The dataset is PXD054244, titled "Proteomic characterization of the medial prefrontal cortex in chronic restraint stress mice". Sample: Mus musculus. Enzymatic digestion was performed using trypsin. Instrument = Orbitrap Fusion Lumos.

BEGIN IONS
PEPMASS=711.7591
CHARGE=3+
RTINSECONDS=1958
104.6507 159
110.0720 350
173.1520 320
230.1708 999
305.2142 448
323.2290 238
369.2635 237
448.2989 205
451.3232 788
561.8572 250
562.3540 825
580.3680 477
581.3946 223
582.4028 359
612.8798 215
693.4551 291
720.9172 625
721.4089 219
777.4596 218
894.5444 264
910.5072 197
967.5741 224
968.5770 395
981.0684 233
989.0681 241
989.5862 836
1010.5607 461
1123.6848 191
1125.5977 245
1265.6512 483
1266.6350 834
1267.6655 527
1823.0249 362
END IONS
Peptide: (+304.21)-K(+304.21)ASLDTSELEK(+304.21)
Match probability: 99%
Modifications: a TMTpro tag on the N-terminus, a TMTpro tag on K1 and a TMTpro tag on K11 | Theoretical neutral mass: 2132.2510 Da | Precursor error: +2.1 ppm | Share of listed intensity explained: 35% | Cleavages seen: 8 of 10 | Precursor neutral mass: 2132.255 Da | Order taken from the database: A2-S3, S7-E8
Peak annotations: 451.3232 [y1+], 580.3680 [y2+], 693.4551 [y3+], 1125.5977 [y7+], 369.2635 [b1++], 448.2989 [b3++], 562.3540 [b5++], 612.8798 [b6++], 720.9172 [b8++], 777.4596 [b9++], 305.2142 [tag ion]